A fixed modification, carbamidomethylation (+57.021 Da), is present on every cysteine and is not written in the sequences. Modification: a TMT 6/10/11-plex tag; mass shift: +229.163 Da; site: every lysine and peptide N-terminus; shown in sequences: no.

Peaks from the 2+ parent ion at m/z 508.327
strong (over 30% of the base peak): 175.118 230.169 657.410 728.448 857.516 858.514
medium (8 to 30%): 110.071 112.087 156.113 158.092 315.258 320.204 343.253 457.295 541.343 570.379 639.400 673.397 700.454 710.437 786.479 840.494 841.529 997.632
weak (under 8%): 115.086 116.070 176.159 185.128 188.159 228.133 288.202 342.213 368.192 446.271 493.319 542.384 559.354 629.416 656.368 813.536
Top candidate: INLSALR (0.99)
Modified residues: only the fixed ones | Theoretical neutral mass: 1014.6389 Da | Explained intensity: 65% | Backbone bonds with an ion: 6 of 6 | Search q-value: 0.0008 | Protein match: PX domain-containing protein (NEMVEDRAFT_v1g246794, A7SQP0) | Location: 100-106 | Taxon: Nematostella vectensis | Residues whose order the peaks leave open: none
Ions assigned:
- immonium R-NH3, 112.087
- y1-NH3, 158.092
- y1, 175.118
- int. AL, 185.128
- int. NL, 228.133
- whole tag, 230.169
- y2, 288.202
- a1, 315.258
- y3-NH3, 342.213
- b1, 343.253
- y4, 446.271
- b2, 457.295
- y5-H2O, 541.343
- a3, 542.384
- y5, 559.354
- b3, 570.379
- a4, 629.416
- b4-H2O, 639.400
- y6-NH3, 656.368
- b4, 657.410
- y6, 673.397
- a5, 700.454
- b5-H2O, 710.437
- b5, 728.448
- a6, 813.536
- b6, 841.529

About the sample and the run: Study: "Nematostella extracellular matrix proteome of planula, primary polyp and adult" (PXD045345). The sample derives from Nematostella vectensis. The protease used was trypsin. Acquired on Q Exactive.